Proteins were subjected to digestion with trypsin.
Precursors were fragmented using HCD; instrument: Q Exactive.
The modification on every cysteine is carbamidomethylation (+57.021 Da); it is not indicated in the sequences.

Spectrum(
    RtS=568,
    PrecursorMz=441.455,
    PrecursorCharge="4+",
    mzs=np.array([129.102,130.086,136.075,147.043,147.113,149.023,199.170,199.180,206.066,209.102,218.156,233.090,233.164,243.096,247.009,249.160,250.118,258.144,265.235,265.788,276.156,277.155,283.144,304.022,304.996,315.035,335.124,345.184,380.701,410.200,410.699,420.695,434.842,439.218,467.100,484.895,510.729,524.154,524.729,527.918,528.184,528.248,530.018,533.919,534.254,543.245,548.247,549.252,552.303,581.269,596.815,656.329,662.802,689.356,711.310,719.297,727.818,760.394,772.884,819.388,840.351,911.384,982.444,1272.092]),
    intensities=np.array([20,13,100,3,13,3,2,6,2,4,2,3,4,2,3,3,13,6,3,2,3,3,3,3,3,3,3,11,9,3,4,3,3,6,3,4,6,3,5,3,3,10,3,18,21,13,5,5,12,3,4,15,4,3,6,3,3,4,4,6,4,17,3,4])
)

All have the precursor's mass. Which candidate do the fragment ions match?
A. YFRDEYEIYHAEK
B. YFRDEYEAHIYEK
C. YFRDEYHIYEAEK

Candidate B. b and y ions matched: 7 for A, 12 for B and 5 for C.

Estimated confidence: confident, 99%
Fragment matches: 136.075: immonium Y, 534.254: y12 3+ M+1, 129.102: y1-H2O, 533.919: y12 3+, 147.113: y1, 130.086: y1-NH3, 552.303: y4, 345.184: y5 2+, 380.701: y6 2+, 439.218: y3, 258.144: y2-H2O, 711.310: b5, 548.247: internal FRDE, 760.394: y6, 662.802: b10 2+, 209.102: internal AH, 484.895: y11 3+, 249.160: internal IY-CO, 689.356: y5, 276.156: y2, 277.155: internal IY, 283.144: a2